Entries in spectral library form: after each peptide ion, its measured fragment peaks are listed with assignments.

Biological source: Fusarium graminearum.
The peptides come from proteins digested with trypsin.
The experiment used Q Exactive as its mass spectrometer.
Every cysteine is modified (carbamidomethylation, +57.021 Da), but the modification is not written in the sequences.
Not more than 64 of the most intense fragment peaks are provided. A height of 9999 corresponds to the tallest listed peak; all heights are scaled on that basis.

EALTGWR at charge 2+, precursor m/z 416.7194
69.0708   137
70.0661   464
72.0818   423
74.0609   1133 <imm(T)>
84.0453   687 <imm(E-H2O)>
84.0816   549
86.0972   9999 <imm(L/I)>
87.0448   139
102.0557   782 <a_1>
103.0396   2334
103.0760   221
110.0718   212
120.0814   194
129.1026   387
133.0611   164
133.0861   143
136.0761   171
147.0656   445
147.1135   170
155.0819   1338
157.1342   426 <internal AL-CO>
158.0927   314 <y_1-NH3>
159.0771   194 <internal TG>
159.0923   613 <imm(W)>
163.0968   173
173.0926   1749 <a_2>
175.1195   1915 <y_1>
183.0771   959 <b_2-H2O>
185.1295   195 <internal AL>
187.1445   712 <internal LT-CO>
191.0919   218
197.1290   161 <internal LT-H2O>
201.0875   1095 <b_2>
207.1233   199
215.1398   602 <internal LT>
216.1137   195 <internal GW-CO>
235.1181   194
244.1095   381 <internal GW>
260.1378   141 <y_4 2+>
265.1292   214
268.1659   239
296.1601   257 <b_3-H2O>
307.6763   279 <y_5-H2O 2+>
344.1715   288 <y_2-NH3>
353.1832   171
361.1990   625 <y_2>
376.1958   311
379.1992   154
383.1831   265
397.2091   330 <b_4-H2O>
398.7100   418
401.1952   209 <y_3-NH3>
472.2362   239 <b_5>
475.2438   237
489.2794   334
501.2589   204 <y_4-H2O>
502.2466   209 <y_4-NH3>
519.2690   4689 <y_4>
529.2543   487
560.3151   212
569.3802   183
614.3447   183 <y_5-H2O>
632.3527   1081 <y_5>
703.3920   189 <y_6>
Match confidence: near certain

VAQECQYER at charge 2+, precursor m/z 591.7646
84.0452   3991 <imm(E-H2O)>
84.0817   1133
86.0971   1194
89.0716   1260
101.0717   6279 <imm(Q)>
102.0558   612 <imm(E)>
110.0719   650
116.0712   632
129.0664   651
129.1029   2015
130.0866   529
133.0434   1234 <imm(C(cam))>
136.0761   579 <imm(Y)>
143.1184   6401 <a_2>
147.1131   1422
155.0818   640
171.1133   3906 <b_2>
175.1195   5000 <y_1>
183.0771   1400
189.0872   469
195.0771   455
200.1033   2719 <internal AQ>
212.1043   531
213.0877   628
225.1243   445
230.1146   766 <internal QE-CO>
240.0989   621 <internal QE-H2O>
241.0829   1240
258.1089   1041 <internal QE>
261.1566   493
283.1399   1044
289.0978   964 <internal CQ>
299.1716   1651 <b_3>
304.1619   1990 <y_2>
329.1459   581 <internal AQE>
354.1783   431
355.0711   464
378.1614   961 <y_5 2+>
400.1307   617 <internal QEC-H2O>
401.1135   771
418.1397   816 <internal QEC>
450.1995   449 <y_3-NH3>
467.2269   3359 <y_3>
489.1925   565
497.7073   7270 <y_7-H2O 2+>
524.7119   1055
533.7157   425 <y_8-NH3 2+>
578.2553   1459 <y_4-NH3>
595.2850   2915 <y_4>
631.3211   450
738.2860   669 <y_5-NH3>
755.1869   405
755.3172   8100 <y_5>
755.4529   437
759.3723   447
830.4156   671
866.3415   982 <y_6-H2O>
884.3589   9999 <y_6>
901.4526   653
994.4135   427 <y_7-H2O>
995.3952   3579 <y_7-NH3>
1012.4210   5644 <y_7>
1048.4175   464
1083.4597   3008 <y_8>
Match confidence: near certain

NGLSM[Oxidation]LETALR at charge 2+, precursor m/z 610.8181
86.0972   9999 <imm(L/I)>
87.0561   486 <a_1>
88.0402   578
101.0715   738
102.0556   476 <imm(E)>
104.0536   557 <imm(M)>
110.0718   1111
120.0813   4011
129.1027   1383
130.0868   691
136.0760   1344
141.0663   532
143.1181   690
144.0768   682 <a_2>
147.1134   840
159.0769   448
171.0768   490
171.1130   409
172.0721   2778 <b_2>
173.1294   619
175.1194   2088 <y_1>
187.0717   465
187.1083   769
187.1447   1274
189.0695   518
199.1810   671
201.1238   1069
215.1034   895
215.1396   506
217.0983   641
217.1370   766
221.0852   412
228.1347   432
235.0752   409
239.0955   615
240.1349   455
245.0927   443
262.1193   3606
268.1295   678 <b_3-NH3>
285.0096   414
285.1568   1538 <b_3>
288.2036   2744 <y_2>
299.0625   478
314.1710   408
330.1824   411
337.1493   390
355.0708   2325
375.2045   662
403.2301   897
460.2895   1212 <y_4>
518.2570   648
589.3323   1723 <y_5>
678.3970   759
690.4235   1223
702.4167   2281 <y_6>
733.3485   2008
785.4553   759 <y_7-CH4SO>
846.4339   1660
849.4504   480 <y_7>
872.4857   3435 <y_8-CH4SO>
936.4842   1803 <y_8>
959.5280   593
980.5061   528
1128.5724   385
Match confidence: near certain

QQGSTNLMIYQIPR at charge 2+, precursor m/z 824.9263
113.8488   359
128.0819   520
129.0662   648
136.7857   371
146.0931   833
147.1132   470
157.1082   507 <y_1-H2O>
175.1199   718 <y_1>
185.8698   468
194.0105   462
211.1176   601
239.1143   2317 <b_2-H2O>
240.0986   1806 <b_2-NH3>
255.1464   1205 <y_2-NH3>
257.1247   806 <b_2>
267.1092   650
272.1728   5043 <y_2>
297.1205   2536 <b_3-NH3>
356.1565   648
366.1407   1086
377.2175   781
384.1506   742 <b_4-NH3>
385.2561   1005 <y_3>
449.1784   1131
467.1889   1039
513.3127   1501 <y_4>
541.6538   692
581.2305   1055
599.2414   859 <b_6-NH3>
676.2855   771
676.3830   7367 <y_5>
696.1940   745
712.3278   5112 <b_7-NH3>
789.4644   5297 <y_6>
806.9257   835
807.4176   1330
807.8972   797
815.9230   9999 <parent-H2O 2+>
920.5064   9110 <y_7>
930.4719   915
1033.5839   3156 <y_8>
1147.6425   3632 <y_9>
1248.6823   2539 <y_10>
1335.7139   1642 <y_11>
1392.7462   5751 <y_12>
Match confidence: near certain

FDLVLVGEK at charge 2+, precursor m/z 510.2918
72.0816   434 <imm(V)>
84.0816   323 <imm(K-NH3)>
86.0973   3735 <imm(L/I)>
102.0557   117 <imm(E)>
103.0548   161
120.0813   9999 <imm(F)>
129.1027   640 <y_1-H2O>
130.0869   337 <y_1-NH3>
136.0762   141
147.1131   1093 <y_1>
185.1654   1229 <internal LV-CO>
187.0711   183 <internal GE>
187.1438   111
191.1184   484
201.1237   796 <internal DL-CO>
213.1604   1326 <internal LV>
217.0979   1498
229.1191   558 <internal DL>
235.1083   2514 <a_2>
240.1356   112
258.1463   400 <y_2-H2O>
263.1033   2744 <b_2>
270.1825   242 <internal LVG>
276.1563   301 <y_2>
286.1414   246 <internal VGE>
297.1835   133
315.1681   104 <y_3-H2O>
326.2428   560 <internal LVL>
328.1872   882 <internal DLV>
330.1828   260
333.1776   2854 <y_3>
371.2330   164
376.1877   1123 <b_3>
391.2356   197
399.2267   332 <internal LVGE>
414.2375   113 <y_4-H2O>
429.2510   296
432.2463   2142 <y_4>
441.2725   546 <internal DLVL>
447.2557   139
470.3013   114
475.2569   129 <b_4>
498.2928   125
545.3310   2964 <y_5>
644.3995   2184 <y_6>
651.3911   108
757.4835   1800 <y_7>
855.4916   105 <y_8-NH3>
872.5100   1187 <y_8>
Match confidence: near certain